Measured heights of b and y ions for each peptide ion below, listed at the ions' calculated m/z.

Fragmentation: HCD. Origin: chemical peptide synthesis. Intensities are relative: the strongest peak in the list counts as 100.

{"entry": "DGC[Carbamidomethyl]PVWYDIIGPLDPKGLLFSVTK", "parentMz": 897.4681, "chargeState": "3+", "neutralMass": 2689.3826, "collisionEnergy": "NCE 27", "peaks": [[1081.5984, 100, "y19++"], [1179.6591, 98, "y21++"], [1089.6666, 94, "y10"], [333.0863, 83, "b3"], [988.5588, 79, "y18++"], [736.4296, 70, "y14++"], [907.0271, 50, "y17++"], [545.3370, 46, "y10++"], [1471.8519, 44, "y14"], [792.9716, 39, "y15++"], [529.2075, 26, "b5"], [1414.8304, 22, "y13"], [707.9188, 21, "y13++"], [849.5137, 19, "y16++"], [248.1605, 16, "y2"], [715.2868, 15, "b6"], [1584.9359, 14, "y15"], [864.5189, 13, "y8"], [1131.1327, 13, "y20++"], [430.1391, 9, "b4"], [434.2609, 9, "y4"], [173.0557, 8, "b2"], [1204.6936, 8, "y11"], [147.1128, 7, "y1"], [581.3293, 7, "y5"], [694.4134, 6, "y6"], [878.3502, 5, "b7"], [347.2289, 4, "y3"], [1317.7777, 4, "y12"], [1698.0200, 3, "y16"], [659.3925, 2, "y12++"], [992.6139, 2, "y9"], [1813.0470, 2, "y17"], [602.8505, 1, "y11++"]]}

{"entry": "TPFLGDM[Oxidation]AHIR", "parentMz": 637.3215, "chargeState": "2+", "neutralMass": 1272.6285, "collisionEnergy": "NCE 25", "peaks": [[815.3829, 100, "y7"], [586.7977, 87, "y10++"], [538.2713, 71, "y9++"], [928.4669, 48, "y8"], [346.1761, 44, "b3"], [1075.5353, 33, "y9"], [459.2602, 29, "b4"], [199.1077, 20, "b2"], [643.3344, 15, "y5"], [175.1190, 13, "y1"], [464.7371, 9, "y8++"], [631.3086, 9, "b6"], [758.3614, 9, "y6"], [288.2030, 8, "y2"], [425.2619, 4, "y3"], [1099.5240, 3, "b10"]]}

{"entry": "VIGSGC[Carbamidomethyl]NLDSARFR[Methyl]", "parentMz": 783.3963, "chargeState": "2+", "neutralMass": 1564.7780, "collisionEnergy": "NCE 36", "peaks": [[650.3733, 100, "y5"], [677.3201, 80, "y12++"], [189.1346, 72, "y1"], [733.8621, 60, "y13++"], [213.1598, 42, "b2"], [648.8093, 30, "y11++"], [605.2933, 25, "y10++"], [765.4002, 24, "y6"], [336.2030, 22, "y2"], [270.1812, 12, "b3"], [916.4193, 10, "b9"], [1353.6328, 9, "y12"]]}

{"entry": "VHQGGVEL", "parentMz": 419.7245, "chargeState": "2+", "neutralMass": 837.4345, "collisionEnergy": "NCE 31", "peaks": [[132.1019, 100, "y1"], [479.2361, 87, "b5"], [578.3045, 71, "b6"], [237.1346, 60, "b2"], [365.1932, 38, "b3"], [707.3471, 32, "b7"], [422.2146, 6, "b4"], [261.1445, 4, "y2"]]}

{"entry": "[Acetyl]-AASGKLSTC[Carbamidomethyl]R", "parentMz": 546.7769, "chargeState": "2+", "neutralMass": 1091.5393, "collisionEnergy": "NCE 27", "peaks": [[636.3134, 100, "y5"], [490.2531, 82, "y9++"], [523.2293, 77, "y4"], [454.7346, 73, "y8++"], [821.4298, 40, "y7"], [411.2185, 33, "y7++"], [570.3246, 30, "b6"], [185.0921, 29, "b2"], [908.4619, 21, "y8"], [272.1241, 18, "b3"], [382.7078, 18, "y6++"], [764.4083, 17, "y6"], [459.7211, 14, "b9++"], [175.1190, 13, "y1"], [436.1973, 12, "y3"], [457.2405, 7, "b5"], [335.1496, 6, "y2"], [979.4990, 6, "y9"], [329.1456, 5, "b4"], [657.3566, 5, "b7"], [918.4349, 3, "b9"]]}